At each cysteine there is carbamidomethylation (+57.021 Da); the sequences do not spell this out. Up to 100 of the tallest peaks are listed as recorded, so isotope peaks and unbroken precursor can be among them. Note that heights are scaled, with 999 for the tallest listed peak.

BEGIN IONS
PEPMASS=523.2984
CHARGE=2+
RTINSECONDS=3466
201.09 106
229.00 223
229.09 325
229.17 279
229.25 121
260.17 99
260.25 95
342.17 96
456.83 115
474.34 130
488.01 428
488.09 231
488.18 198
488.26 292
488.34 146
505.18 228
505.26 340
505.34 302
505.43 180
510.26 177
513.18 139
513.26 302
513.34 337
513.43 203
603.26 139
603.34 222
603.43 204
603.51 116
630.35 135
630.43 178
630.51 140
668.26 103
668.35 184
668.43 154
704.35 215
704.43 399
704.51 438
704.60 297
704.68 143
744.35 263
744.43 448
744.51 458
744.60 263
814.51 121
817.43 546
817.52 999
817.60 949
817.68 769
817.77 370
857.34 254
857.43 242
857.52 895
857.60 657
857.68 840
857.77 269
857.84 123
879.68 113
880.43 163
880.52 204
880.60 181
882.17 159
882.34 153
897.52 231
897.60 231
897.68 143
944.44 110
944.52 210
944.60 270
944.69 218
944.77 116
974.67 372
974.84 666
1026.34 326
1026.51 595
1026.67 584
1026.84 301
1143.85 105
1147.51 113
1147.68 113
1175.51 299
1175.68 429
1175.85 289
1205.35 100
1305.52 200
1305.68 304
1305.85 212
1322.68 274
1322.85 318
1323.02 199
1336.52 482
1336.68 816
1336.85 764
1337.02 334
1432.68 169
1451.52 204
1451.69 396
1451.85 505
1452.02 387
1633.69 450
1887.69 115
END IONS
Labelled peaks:
- 474.34: y4+
- 603.34: y5+ +E
- 704.51: y6+ +T
- 817.52: y7+ +L
- 229.09: b2+ +VE
- 342.17: b3+ +L
- 201.09: a2+
Call: VELTESIVR
Estimated probability: 0.45
Competing matches: VEITESIVR (0.05)
I/L variants: identical fragment masses.
Measured neutral mass: 1044.582 Da

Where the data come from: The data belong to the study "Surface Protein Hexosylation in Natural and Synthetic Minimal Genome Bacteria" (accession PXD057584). The study's record names Mycoplasmoides genitalium G37 and Mycoplasma mycoides subsp. capri str. GM12. The study tests whether the surface protein hexosylation system, which uses hexoses cleaved from exogenous oligosaccharides, is conserved in minimal-genome mycoplasmas, including the synthetic minimal bacterium JCVI-Syn3A. Membrane-enriched proteins were digested and analysed by LC-MS/MS to find hexosylated peptides and sites. Experimental condition: strain: JCVI-Syn3A; material: membrane-enriched cell fraction; genotype: synthetic minimal genome; medium: SP4 medium with 3 mg/mL maltose; time: stationary phase; extract: trypsin/Lys-C digest, C18 cleanup. The peptides result from digestion with trypsin. Analysis was carried out on LTQ Orbitrap Velos Pro. The fragment scans are low resolution (about ±0.5 m/z).